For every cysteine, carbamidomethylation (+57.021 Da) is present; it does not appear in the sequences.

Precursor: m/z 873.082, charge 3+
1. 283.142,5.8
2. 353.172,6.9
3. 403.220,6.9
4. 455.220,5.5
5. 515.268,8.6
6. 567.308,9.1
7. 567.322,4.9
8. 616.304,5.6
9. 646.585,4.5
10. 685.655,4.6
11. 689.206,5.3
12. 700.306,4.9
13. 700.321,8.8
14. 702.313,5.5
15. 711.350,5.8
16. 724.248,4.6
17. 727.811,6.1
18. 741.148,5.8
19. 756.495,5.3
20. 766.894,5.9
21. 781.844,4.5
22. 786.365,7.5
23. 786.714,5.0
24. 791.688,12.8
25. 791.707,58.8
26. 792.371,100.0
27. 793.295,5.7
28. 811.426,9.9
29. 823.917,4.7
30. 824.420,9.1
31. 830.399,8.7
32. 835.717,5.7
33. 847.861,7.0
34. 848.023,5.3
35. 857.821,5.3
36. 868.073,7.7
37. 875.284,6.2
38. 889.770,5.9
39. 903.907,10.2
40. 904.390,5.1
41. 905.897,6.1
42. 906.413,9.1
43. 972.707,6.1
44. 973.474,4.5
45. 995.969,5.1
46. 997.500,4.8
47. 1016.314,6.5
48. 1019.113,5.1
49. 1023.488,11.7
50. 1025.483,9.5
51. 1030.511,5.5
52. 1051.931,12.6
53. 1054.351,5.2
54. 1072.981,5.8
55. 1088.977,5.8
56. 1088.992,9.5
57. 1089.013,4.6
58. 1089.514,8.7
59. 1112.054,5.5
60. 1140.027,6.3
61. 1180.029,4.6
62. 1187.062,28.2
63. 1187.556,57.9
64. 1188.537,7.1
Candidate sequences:
- LMPVEQLLMYQQHTSHYDLDR, probable, 90%
Formula: C115H177N31O35S2
Theoretical neutral mass: 2616.2465 Da
Intensity explained: 31%
Bond coverage: 6 of 20
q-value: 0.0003
Observed mass: 2616.224 Da
Order not fixed by the main ion series: L1-M2, P3-V4, E5-L7, L8-M9, Q11-D18, L19-R21
Fragment ions: y3 = 403.220, y11(2+) = 700.321, y12(2+) = 781.844, y19(3+) = 791.707, b7 = 811.426, y14(2+) = 903.907, y17(2+) = 1089.013, y17(2+) iso1 = 1089.514, y19(2+) = 1187.062, y19(2+) iso1 = 1187.556

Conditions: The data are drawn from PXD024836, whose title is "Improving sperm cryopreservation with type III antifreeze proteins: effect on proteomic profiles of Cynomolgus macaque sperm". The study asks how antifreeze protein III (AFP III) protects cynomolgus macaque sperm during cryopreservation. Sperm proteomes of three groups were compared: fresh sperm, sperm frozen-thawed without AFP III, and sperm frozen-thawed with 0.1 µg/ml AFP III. The sample: organism: Macaca fascicularis; material: sperm. Protease for the digest: trypsin. The data come from timsTOF Pro.